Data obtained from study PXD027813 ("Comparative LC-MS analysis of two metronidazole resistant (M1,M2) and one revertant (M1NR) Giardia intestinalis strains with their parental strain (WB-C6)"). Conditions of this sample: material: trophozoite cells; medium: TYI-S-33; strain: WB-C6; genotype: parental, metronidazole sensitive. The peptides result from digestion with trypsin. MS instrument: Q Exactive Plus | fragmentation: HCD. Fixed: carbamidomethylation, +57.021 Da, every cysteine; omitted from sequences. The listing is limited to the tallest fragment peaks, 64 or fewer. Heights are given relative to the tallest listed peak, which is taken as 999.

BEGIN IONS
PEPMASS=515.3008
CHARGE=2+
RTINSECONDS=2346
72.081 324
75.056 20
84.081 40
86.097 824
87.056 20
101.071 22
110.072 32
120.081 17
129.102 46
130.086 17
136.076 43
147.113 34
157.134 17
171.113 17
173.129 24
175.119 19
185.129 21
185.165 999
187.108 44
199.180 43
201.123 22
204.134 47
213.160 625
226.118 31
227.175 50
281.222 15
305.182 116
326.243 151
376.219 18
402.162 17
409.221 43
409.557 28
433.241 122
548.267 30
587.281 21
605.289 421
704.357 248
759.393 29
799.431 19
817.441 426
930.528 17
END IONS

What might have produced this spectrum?
VILVGDGATGK
Assignment confidence: 99%

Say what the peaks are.
72.081: imm V; 84.081: imm K-17; 86.097: imm L/I; 129.102: y1-18; 130.086: y1-17; 147.113: y1; 185.165: a2; 187.108: y2-17; 199.180: int(IL-28); 204.134: y2; 213.160: b2; 227.175: int(IL); 305.182: y3; 326.243: b3; 376.219: y4; 409.221: y9^2+; 433.241: y5; 548.267: y6; 587.281: y7-18; 605.289: y7; 704.357: y8; 799.431: y9-18; 817.441: y9; 930.528: y10

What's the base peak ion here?
You are looking at a2 at m/z 185.165, which corresponds to the first 2 residues (VI), charge 1+, minus CO.

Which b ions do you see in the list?
b2 and b3.